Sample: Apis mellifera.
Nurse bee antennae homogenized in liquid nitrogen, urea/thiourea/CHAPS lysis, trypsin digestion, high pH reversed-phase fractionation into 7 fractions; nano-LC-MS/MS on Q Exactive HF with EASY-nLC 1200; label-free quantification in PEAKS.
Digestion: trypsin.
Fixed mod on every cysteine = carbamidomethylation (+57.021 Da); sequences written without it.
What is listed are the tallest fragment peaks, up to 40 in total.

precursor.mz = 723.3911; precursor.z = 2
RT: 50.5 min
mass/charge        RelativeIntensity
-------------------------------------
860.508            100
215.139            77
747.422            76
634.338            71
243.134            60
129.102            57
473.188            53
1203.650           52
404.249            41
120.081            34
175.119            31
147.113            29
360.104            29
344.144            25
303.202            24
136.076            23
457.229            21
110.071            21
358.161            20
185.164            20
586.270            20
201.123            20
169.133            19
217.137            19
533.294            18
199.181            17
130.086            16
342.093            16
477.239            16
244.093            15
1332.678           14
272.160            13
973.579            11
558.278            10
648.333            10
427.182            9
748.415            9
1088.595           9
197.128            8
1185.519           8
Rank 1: IEDDILITETGVK
Assignment confidence: 99%
Competing matches: none in contention
Modified residues: none; Formula: C63H108N14O24; Mass error: +1.1 ppm; Cleavages seen: 11 of 12; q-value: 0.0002; Protein: Xaa-Pro dipeptidase (LOC551552, A0A7M7L657); Position in protein: 463-475; Neutral mass: 1444.768 Da; Order taken from the database: G11-V12
What each peak is:
| m/z | ion |
|---|---|
| 860.508 | y8 |
| 215.139 | a2 |
| 747.422 | y7 |
| 634.338 | y6 |
| 243.134 | b2 |
| 129.102 | y1-H2O |
| 473.188 | b4 |
| 1203.650 | y11 |
| 404.249 | y4 |
| 147.113 | y1 |
| 360.104 | int. EDD |
| 344.144 | int. DDI |
| 303.202 | y3 |
| 457.229 | int. DDIL |
| 358.161 | b3 |
| 586.270 | b5 |
| 533.294 | y5 |
| 130.086 | y1-NH3 |
| 342.093 | int. EDD-H2O |
| 1332.678 | y12 |
| 973.579 | y9 |
| 558.278 | a5 |